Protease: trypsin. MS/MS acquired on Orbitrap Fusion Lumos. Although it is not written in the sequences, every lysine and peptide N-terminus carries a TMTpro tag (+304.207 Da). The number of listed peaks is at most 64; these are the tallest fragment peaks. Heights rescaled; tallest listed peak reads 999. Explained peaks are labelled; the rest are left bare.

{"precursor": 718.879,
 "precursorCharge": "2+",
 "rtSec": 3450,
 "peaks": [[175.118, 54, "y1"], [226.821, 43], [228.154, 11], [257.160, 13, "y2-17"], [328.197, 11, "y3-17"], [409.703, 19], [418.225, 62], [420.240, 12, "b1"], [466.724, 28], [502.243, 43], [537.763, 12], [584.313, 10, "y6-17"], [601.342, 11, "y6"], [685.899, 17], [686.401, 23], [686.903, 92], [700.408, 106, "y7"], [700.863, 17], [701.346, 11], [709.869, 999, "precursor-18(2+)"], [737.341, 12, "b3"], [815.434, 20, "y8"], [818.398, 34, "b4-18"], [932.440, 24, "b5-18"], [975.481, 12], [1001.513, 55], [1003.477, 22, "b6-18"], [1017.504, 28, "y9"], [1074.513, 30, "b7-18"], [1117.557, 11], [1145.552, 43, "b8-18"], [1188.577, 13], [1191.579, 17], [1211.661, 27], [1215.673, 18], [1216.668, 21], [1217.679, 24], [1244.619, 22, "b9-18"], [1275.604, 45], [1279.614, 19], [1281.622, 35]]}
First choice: DW(ox)DVNAAAVR (high, 90%)
Calculated monoisotopic mass: 1435.7380 Da
Intensity explained: 68%
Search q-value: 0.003
Precursor neutral mass: 1435.743 Da